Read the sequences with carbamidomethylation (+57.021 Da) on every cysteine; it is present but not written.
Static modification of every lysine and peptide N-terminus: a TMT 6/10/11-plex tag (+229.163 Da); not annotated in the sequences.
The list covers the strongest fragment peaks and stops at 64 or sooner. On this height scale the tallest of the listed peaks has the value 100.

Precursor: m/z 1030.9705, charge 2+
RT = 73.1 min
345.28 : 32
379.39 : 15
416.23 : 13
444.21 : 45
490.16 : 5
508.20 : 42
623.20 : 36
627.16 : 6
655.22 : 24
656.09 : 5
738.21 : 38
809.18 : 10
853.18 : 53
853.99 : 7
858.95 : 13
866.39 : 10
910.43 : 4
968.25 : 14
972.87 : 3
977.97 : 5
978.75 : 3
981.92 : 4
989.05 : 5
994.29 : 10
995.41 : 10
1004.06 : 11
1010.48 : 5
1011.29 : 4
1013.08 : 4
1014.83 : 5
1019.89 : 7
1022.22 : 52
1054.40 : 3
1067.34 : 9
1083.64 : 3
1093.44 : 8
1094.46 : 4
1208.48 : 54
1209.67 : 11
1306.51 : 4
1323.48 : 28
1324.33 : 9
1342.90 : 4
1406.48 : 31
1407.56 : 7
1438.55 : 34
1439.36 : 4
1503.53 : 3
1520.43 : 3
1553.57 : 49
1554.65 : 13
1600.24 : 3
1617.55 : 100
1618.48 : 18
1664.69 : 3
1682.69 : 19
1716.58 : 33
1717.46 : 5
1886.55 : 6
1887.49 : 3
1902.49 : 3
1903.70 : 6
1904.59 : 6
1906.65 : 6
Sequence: DVPNPNQVDDDDEGFR
Probability: 0.99
PTMs: only the fixed ones
Elemental formula: C83[13C]4H130N23[15N]O34
Monoisotopic mass: 2059.9286 Da
Mass error: -1.0 ppm
Matched intensity: 87%
Bonds covered: 12 of 15
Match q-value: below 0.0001
Precursor neutral mass: 2059.926 Da
Residues whose order the peaks leave open: P5-N6, G14-R16
Peak annotations:
345.28 : 32 <b1>
379.39 : 15 <?>
416.23 : 13 <a2>
444.21 : 45 <b2>
490.16 : 5 <y4-H2O>
508.20 : 42 <y4>
623.20 : 36 <y5>
627.16 : 6 <a4>
655.22 : 24 <b4>
656.09 : 5 <b4 M+1>
738.21 : 38 <y6>
809.18 : 10 <y14++>
853.18 : 53 <y7>
853.99 : 7 <y7 M+1>
858.95 : 13 <y15++>
866.39 : 10 <b6>
910.43 : 4 <?>
968.25 : 14 <y8>
972.87 : 3 <?>
977.97 : 5 <?>
978.75 : 3 <?>
981.92 : 4 <?>
989.05 : 5 <?>
994.29 : 10 <b7>
995.41 : 10 <?>
1004.06 : 11 <?>
1010.48 : 5 <?>
1011.29 : 4 <?>
1013.08 : 4 <?>
1014.83 : 5 <?>
1019.89 : 7 <?>
1022.22 : 52 <parent-H2O++>
1054.40 : 3 <?>
1067.34 : 9 <y9>
1083.64 : 3 <?>
1093.44 : 8 <b8>
1094.46 : 4 <b8 M+1>
1208.48 : 54 <b9>
1209.67 : 11 <b9 M+1>
1306.51 : 4 <b10-NH3>
1323.48 : 28 <b10>
1324.33 : 9 <b10 M+1>
1342.90 : 4 <?>
1406.48 : 31 <y12>
1407.56 : 7 <y12 M+1>
1438.55 : 34 <b11>
1439.36 : 4 <b11 M+1>
1503.53 : 3 <y13-NH3>
1520.43 : 3 <y13>
1553.57 : 49 <b12>
1554.65 : 13 <b12 M+1>
1600.24 : 3 <?>
1617.55 : 100 <y14>
1618.48 : 18 <y14 M+1>
1664.69 : 3 <b13-H2O>
1682.69 : 19 <b13>
1716.58 : 33 <y15>
1717.46 : 5 <y15 M+1>
1886.55 : 6 <?>
1887.49 : 3 <?>
1902.49 : 3 <?>
1903.70 : 6 <?>
1904.59 : 6 <?>
1906.65 : 6 <?>

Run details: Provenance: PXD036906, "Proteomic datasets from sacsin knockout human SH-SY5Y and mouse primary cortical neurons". The biological source of the sample is Mus musculus. The peptides come from proteins digested with trypsin. Peptide fragmentation: CID. Fragment m/z values are accurate only to about 0.5.